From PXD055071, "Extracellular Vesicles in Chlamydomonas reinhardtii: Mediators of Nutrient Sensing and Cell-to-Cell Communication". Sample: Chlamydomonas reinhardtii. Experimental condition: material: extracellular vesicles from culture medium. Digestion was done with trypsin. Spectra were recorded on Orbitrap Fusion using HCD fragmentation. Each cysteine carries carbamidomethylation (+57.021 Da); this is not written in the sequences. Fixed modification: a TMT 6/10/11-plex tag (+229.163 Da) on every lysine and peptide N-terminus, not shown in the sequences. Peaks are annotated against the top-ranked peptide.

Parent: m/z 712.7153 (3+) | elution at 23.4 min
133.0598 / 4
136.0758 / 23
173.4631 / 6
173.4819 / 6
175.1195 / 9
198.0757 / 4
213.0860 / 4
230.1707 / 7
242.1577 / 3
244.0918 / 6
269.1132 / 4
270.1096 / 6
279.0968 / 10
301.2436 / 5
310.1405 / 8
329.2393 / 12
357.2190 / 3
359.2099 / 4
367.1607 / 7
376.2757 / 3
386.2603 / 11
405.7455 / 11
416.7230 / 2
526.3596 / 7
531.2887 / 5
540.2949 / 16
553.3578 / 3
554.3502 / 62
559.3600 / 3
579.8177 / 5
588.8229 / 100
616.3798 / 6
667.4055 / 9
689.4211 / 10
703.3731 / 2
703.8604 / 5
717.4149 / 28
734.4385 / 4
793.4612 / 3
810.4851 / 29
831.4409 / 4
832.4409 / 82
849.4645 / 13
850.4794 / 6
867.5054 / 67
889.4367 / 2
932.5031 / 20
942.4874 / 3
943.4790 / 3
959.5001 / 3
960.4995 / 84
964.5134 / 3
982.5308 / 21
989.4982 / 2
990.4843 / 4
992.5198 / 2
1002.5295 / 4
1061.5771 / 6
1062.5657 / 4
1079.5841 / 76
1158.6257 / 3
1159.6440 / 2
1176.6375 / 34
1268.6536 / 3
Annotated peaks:
136.0758	immonium Y
175.1195	y1
213.0860	internal PD
230.1707	intact tag
244.0918	internal DQ
270.1096	internal PDG
279.0968	internal YD
301.2436	a1
310.1405	internal PPD
329.2393	b1
357.2190	y7^2
367.1607	internal PPDG
386.2603	b2
405.7455	y8^2
526.3596	a4
531.2887	y11-H2O^2
540.2949	y11^2
554.3502	b4
559.3600	y5
579.8177	y12-H2O^2
588.8229	y12^2
616.3798	y6
689.4211	a5
717.4149	b5
793.4612	y8-NH3
810.4851	y8
832.4409	b6
850.4794	y9-NH3
867.5054	y9
932.5031	a7
942.4874	b7-H2O
943.4790	b7-NH3
960.4995	b7
964.5134	y10-H2O
982.5308	y10
1061.5771	y11-H2O
1062.5657	y11-NH3
1079.5841	y11
1158.6257	y12-H2O
1176.6375	y12
Best candidate: VGPAYDQPPDGPPGGTILR
Probability correct: 0.99
Mods: only the fixed ones
Chemical formula: C93[13C]4H151N24[15N]O29
Theoretical neutral mass: 2135.1214 Da
Precursor error: +1.2 ppm
Cleavages seen: 14 of 18
Source protein: Pherophorin domain-containing protein (CHLRE_09g404201v5, A0A2K3DCL5)
Residues: 109-127
Protein's organism: Chlamydomonas reinhardtii
Precursor neutral mass: 2135.124 Da